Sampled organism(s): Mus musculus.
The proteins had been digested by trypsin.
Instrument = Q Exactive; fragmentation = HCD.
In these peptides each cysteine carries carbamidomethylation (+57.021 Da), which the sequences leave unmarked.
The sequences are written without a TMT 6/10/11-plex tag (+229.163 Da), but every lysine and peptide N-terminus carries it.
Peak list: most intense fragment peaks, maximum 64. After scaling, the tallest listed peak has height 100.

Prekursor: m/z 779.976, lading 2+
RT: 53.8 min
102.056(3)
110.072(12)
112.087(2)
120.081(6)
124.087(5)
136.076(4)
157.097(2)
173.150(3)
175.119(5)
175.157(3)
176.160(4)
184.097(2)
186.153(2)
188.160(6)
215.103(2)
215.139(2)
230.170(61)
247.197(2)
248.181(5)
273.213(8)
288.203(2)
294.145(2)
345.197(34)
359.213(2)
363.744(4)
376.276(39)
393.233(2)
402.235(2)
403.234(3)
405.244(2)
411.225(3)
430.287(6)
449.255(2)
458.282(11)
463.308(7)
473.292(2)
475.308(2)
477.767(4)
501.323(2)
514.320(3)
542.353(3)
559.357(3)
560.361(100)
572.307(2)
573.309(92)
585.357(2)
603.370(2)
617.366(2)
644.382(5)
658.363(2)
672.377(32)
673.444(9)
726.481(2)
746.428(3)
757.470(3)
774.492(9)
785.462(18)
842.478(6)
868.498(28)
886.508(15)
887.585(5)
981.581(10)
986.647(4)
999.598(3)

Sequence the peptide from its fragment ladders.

The neutral mass is 1557.937 Da for the 2+ precursor at m/z 779.976.

The y ladder begins at 19.018 (water plus a proton) and is read from the C-terminus:
y1 376.276: +357.258 = K(+229.16)
y2 463.308: +87.032 = S
y3 560.361: +97.053 = P
y4 673.444: +113.083 = L/I
y5 774.492: +101.048 = T
y6 887.585: +113.093 = L/I
y7 986.647: +99.062 = V
Mass difference, last y ion to MH+: 572.30 = a gap, left open

The b ions, taken from the N-terminus, build up from a proton (1.007):
b1 345.197: +344.190 = D with the terminal +229.16
b2 458.282: +113.085 = L/I
b3 573.309: +115.027 = D
b4 672.377: +99.068 = V
b5 785.462: +113.085 = L/I
b6 886.508: +101.046 = T
b7 999.598: +113.090 = L/I
Final b -> MH+ less water: 541.34 = a gap, left open

The peptide matched here is DLDVITIPSK; its mass is calculated as 1557.938 Da. The masses do not tell L from I, so that choice is not read from the ladders.

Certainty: almost certain, 99%
Interpreted peaks: 215.103: int. DV | 215.139: int. IT | 230.170: intact tag | 345.197: b1 | 376.276: y1 | 430.287: a2 | 458.282: b2 | 463.308: y2 | 542.353: y3-H2O | 560.361: y3 | 573.309: b3 | 644.382: a4 | 672.377: b4 | 673.444: y4 | 757.470: y5-NH3 | 774.492: y5 | 785.462: b5 | 868.498: b6-H2O | 886.508: b6 | 887.585: y6 | 981.581: b7-H2O | 986.647: y7 | 999.598: b7